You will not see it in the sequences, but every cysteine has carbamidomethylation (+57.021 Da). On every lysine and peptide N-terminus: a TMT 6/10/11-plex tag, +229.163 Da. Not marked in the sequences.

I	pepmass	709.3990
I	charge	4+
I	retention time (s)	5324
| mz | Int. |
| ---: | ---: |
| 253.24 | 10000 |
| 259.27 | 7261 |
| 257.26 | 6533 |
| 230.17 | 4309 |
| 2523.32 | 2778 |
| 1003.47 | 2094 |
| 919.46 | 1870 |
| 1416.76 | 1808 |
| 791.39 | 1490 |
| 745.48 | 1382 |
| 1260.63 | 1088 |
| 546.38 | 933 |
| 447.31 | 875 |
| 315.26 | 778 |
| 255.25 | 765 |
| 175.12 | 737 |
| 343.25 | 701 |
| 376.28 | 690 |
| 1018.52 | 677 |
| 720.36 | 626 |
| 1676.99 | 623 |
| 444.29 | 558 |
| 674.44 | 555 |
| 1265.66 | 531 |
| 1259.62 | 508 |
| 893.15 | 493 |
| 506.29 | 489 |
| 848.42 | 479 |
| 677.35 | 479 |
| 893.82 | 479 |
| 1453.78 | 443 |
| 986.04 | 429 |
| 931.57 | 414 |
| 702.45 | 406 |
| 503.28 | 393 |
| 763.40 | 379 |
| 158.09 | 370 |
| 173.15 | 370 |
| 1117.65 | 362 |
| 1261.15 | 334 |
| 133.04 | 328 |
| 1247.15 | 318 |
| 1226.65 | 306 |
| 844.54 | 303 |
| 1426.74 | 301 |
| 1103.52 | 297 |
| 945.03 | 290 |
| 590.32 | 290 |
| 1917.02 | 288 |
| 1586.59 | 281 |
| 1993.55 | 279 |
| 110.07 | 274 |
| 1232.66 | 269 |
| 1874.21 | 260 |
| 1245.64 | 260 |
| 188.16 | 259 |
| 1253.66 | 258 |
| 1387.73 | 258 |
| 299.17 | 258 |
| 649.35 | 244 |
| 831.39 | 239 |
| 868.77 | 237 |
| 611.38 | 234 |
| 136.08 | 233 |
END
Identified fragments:
y1 +R	175.12
y8	720.36
y9 +Q	848.42
y10 +A	919.46
y11 +V	1018.52
y14³⁺ +VKK	611.38
b1 +I	343.25
b2 +C	503.28
b3 +S	590.32
b4 +S	677.35
b5 +N	791.39
b7 +PD	1003.47
y1-NH3	158.09
y9-NH3	831.39
a1	315.26
a4	649.35
a5	763.40
C(cam) immonium	133.04
tag ion	230.17
Match: ICSSNPDVKKVAQSSTGGVGR (near certain, 99%)
Elemental formula: C111[13C]12H211N32[15N]3O38S
Matched intensity: 27%
Backbone bonds with an ion: 11 of 20
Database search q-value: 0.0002
Precursor neutral mass: 2833.567 Da
Order not fixed by the main ion series: P6-D7, V8-K10, S14-G20

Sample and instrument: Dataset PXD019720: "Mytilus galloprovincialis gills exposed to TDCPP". Sample from Mytilus galloprovincialis. Experimental condition: run type: fraction series; material: gills; mixed conditions: control, solvent control (acetone) and TDCPP 10 µg/L at 7 and 28 days; extract: high pH reversed-phase peptide fraction; fraction: fraction 7. The proteins had been digested by trypsin. Mass spectrometer: LTQ Orbitrap Elite.